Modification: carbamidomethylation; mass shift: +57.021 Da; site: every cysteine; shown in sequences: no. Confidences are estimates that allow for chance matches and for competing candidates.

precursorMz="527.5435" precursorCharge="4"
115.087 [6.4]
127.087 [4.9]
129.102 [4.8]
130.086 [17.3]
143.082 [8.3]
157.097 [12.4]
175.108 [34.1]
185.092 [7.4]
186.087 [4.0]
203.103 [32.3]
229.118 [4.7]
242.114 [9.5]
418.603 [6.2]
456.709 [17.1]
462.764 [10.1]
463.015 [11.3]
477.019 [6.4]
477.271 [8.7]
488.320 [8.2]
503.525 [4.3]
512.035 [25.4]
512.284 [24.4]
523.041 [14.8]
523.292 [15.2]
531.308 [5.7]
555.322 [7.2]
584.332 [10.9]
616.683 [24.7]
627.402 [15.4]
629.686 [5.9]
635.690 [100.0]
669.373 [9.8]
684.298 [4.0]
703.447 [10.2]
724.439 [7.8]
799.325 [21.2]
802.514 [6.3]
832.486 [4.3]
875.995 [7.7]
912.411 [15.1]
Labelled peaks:
  115.087 internal AA-28
  143.082 internal AA
  175.108 a(2)
  185.092 b(2)-18
  203.103 b(2)
  242.114 b(3)-18
  418.603 y(12)^3
  462.764 y(18)^4
  463.015 y(18)^4 13C
  477.019 y(19)^4
  477.271 y(19)^4 13C
  488.320 y(4)
  523.041 precursor-18^4
  523.292 precursor-17^4
  555.322 y(16)^3
  584.332 y(17)^3
  616.683 y(18)^3
  627.402 y(12)^2
  635.690 y(19)^3
  669.373 y(20)^3
  703.447 y(6)
  724.439 y(14)^2
  802.514 y(7)
  832.486 y(16)^2
  875.995 y(17)^2
Leading candidate: TTGPSSEGHPAALVVSKLSLR
ID confidence: 99%
Modifications: none
Monoisotopic mass: 2106.1433 Da
Error: +0.7 ppm
From protein: Protein FAM234B (FAM234B, A2RU67)
Taxon: Homo sapiens
Precursor neutral mass: 2106.145 Da
Residues the ladder does not order: S6-E7, G8-H9, P10-V14, S16-K17, L18-R21

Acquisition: This sample is of Homo sapiens origin. Peptides were produced with trypsin as the protease. Fragmented by HCD.